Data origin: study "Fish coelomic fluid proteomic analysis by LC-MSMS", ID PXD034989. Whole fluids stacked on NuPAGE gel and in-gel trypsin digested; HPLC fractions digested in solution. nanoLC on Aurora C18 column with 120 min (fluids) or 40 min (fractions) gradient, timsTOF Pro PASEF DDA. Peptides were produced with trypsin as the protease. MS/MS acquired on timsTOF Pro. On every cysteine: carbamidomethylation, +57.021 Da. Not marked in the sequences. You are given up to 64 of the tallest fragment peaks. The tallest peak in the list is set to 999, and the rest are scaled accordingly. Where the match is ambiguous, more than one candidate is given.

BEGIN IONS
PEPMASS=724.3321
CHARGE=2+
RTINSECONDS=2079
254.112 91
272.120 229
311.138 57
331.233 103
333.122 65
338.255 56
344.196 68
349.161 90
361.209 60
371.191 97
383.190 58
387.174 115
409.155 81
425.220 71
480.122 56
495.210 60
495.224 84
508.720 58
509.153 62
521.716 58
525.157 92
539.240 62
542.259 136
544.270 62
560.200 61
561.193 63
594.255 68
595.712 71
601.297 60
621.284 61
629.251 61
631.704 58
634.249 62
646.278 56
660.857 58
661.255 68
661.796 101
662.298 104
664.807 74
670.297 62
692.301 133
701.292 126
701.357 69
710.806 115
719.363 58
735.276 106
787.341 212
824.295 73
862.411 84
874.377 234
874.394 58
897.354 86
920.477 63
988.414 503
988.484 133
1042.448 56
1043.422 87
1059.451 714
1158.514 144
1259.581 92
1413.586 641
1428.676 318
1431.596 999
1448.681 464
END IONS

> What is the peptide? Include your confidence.
STTVANSMNYMTK 99%

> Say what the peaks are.
272.120 b3-H2O, 333.122 int(NSM), 371.191 b4-H2O, 521.716 y9-NH3²⁺, 542.259 y4, 621.284 y11-H2O²⁺, 787.341 y6, 874.377 y7, 988.414 y8, 1059.451 y9, 1158.514 y10

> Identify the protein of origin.
UDP-glucose ceramide glucosyltransferase-like 1 (LOC106575376, A0A1S3MVV2, Salmo salar), residues 724 to 736 (shared; other genes: 1).

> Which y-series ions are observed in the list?
y4, y6, y7, y8, y9 and y10.

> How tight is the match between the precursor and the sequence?
Error +0.9 ppm vs. calculated m/z 724.3314.